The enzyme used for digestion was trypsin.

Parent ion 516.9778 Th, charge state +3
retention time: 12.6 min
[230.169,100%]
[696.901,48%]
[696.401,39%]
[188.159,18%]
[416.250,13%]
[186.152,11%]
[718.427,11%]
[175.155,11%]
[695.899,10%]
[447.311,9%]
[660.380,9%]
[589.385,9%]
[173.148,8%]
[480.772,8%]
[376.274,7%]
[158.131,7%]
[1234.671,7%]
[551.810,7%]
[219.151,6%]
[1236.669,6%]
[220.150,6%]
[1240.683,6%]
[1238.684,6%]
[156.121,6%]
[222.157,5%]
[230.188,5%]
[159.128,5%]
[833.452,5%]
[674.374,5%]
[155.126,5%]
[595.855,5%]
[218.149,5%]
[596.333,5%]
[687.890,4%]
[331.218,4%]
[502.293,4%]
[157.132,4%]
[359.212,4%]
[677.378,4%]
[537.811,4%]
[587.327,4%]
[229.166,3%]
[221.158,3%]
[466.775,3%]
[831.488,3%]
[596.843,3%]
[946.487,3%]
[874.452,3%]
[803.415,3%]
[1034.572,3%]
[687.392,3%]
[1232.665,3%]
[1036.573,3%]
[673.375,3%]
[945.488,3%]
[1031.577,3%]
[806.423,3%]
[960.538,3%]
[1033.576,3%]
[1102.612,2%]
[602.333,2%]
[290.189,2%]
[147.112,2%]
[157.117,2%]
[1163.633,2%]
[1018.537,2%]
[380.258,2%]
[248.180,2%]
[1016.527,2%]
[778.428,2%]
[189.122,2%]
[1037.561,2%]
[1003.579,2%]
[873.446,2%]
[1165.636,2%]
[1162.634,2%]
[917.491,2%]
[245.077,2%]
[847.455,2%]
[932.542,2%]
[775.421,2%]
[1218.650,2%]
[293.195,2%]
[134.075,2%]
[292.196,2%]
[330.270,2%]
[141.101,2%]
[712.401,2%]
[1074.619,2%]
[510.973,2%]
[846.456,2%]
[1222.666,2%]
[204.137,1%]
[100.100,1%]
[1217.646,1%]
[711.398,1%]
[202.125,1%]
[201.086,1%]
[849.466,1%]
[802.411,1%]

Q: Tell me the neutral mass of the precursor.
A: 1547.912 Da, the result of (m/z minus 1.00728) times 3.

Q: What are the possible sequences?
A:
  [+229.1629]-EK[+229.1629]DEAAAK[+229.1629] [almost certain, 99%]

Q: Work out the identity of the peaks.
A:
intact tag: 230.169
a1: 331.218
b1: 359.212
y1: 376.274
b3^2+: 416.250
y2: 447.311
b4^2+: 480.772
parent-18^3+: 510.973
b6^2+: 551.810
b7^2+: 587.327
y4: 589.385
y7^2+: 595.855
y5: 718.427
b3: 831.488
y6: 833.452
a4: 932.542
b4: 960.538
a5: 1003.579
b5: 1031.577
a6: 1074.619
b6: 1102.612

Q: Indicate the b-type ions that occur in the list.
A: b1, b3, b4, b5, b6 and b7.